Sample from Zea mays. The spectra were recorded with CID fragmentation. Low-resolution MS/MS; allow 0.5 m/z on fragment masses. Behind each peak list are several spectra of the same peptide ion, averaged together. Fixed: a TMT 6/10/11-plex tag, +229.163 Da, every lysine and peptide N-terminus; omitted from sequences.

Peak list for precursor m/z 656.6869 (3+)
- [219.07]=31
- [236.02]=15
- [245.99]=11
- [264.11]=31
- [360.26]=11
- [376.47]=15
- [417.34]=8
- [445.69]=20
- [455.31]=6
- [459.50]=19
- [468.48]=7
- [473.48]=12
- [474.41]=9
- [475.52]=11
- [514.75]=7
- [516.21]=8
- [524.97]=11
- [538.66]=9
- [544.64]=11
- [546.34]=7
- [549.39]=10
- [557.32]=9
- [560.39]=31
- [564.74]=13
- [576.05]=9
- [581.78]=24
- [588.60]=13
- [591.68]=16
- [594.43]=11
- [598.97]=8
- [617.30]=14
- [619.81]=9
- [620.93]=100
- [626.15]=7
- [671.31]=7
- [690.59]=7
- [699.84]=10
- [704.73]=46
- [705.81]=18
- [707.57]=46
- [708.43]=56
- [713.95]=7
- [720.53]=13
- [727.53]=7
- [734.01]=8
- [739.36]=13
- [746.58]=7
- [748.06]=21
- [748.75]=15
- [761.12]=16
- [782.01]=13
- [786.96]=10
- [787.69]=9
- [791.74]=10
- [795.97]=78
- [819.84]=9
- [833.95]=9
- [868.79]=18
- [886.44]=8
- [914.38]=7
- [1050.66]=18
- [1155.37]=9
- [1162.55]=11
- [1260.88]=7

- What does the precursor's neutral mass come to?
  1967.039 Da, the result of (m/z minus 1.00728) times 3.

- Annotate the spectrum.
  b12-H2O++ = 795.97, b4+ = 708.43, y12++ = 704.73, y6+ = 707.57, y5+ = 560.39, y9+ = 1050.66, y13++ = 761.12, b11++ = 748.75, y4+ = 473.48, y3+ = 360.26, b8+ = 1162.55, y11+ = 1260.88, y4-H2O+ = 455.31

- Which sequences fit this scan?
  AFLM[Oxidation]PIEDVFSIQGR
Est. probability: 0.99
Alternative assignments: n/a

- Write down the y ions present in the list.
  y3, y4, y5, y6, y9, y11, y12 and y13.